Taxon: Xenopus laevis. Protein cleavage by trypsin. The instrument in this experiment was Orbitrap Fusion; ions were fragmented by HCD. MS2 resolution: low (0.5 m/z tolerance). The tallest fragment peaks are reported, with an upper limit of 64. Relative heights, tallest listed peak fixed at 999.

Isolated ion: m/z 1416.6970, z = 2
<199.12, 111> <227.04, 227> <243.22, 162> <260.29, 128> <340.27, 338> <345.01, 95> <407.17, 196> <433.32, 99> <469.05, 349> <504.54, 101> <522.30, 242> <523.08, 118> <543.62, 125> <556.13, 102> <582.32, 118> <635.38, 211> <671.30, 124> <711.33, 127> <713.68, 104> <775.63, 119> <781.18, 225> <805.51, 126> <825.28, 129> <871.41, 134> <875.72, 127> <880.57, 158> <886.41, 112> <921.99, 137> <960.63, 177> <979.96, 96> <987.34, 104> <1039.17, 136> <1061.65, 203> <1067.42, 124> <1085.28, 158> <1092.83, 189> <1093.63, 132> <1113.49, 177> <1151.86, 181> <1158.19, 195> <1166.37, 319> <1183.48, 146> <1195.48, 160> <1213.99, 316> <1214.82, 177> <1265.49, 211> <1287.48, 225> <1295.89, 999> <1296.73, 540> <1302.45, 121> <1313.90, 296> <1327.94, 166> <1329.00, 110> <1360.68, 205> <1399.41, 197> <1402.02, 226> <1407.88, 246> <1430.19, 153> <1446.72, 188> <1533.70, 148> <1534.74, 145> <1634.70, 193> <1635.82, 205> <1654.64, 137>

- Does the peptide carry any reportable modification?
  Negative.

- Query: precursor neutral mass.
  Taking the proton mass 1.00728 off the m/z and then multiplying by 2 gives 2831.379 Da.

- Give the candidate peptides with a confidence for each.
  IEPELESDATITSHDSSTNGLIDFIK 0.99

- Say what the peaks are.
  y24++ 1295.89
b4+ 469.05
b3+ 340.27
b23++ 1213.99
precursor-H2O++ 1407.88
y4+ 522.30
y5+ 635.38
y15+ isotope 1635.82
y20++ 1061.65
y3+ 407.17
y15+ 1634.70
y13+ 1446.72
y18++ 960.63
b2+ 243.22
b10+ 1085.28
y14+ 1533.70
y14+ isotope 1534.74
y2+ 260.29
b6+ 711.33
y7+ 805.51
b10-H2O+ 1067.42
b5+ 582.32

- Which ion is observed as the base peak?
  The ion at m/z 1295.89 is y24++, corresponding to the last 24 residues (PELESDATITSHDSSTNGLIDFIK), charge 2+.

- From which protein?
  Glucose-6-phosphate isomerase (gpi.L, A0A1L8GL32), residues 524 to 549.